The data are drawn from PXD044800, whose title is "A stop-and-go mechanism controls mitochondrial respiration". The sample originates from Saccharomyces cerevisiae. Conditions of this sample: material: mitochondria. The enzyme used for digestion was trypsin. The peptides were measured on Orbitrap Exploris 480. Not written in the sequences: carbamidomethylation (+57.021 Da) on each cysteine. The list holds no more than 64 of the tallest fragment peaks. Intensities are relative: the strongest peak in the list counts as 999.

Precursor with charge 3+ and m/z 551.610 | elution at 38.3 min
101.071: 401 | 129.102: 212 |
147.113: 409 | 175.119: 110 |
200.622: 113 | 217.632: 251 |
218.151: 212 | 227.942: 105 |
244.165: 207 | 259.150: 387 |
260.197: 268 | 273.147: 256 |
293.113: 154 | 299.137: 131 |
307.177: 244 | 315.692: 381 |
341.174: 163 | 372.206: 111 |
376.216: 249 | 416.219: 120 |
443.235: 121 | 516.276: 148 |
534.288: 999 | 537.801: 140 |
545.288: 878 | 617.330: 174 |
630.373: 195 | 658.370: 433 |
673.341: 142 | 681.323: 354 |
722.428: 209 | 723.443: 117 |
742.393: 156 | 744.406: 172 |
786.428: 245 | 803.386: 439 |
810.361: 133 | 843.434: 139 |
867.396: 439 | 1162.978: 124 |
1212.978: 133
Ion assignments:
101.07,Imm-Q
129.10,y1-H2O
147.11,y1
218.15,y2
273.15,b4 2+
376.22,y4
516.28,y6-H2O
534.29,y6
545.29,b4
630.37,a5
658.37,b5
681.32,y7
722.43,b6-CH4SO
786.43,b6
803.39,y9-CH4SO
810.36,y8
843.43,b7
867.40,y9
Interpretation: IRM(ox)QLQGEM(ox)SASAAK (confidence 99%)
Matched intensity: 61%; Bond coverage: 9 of 14; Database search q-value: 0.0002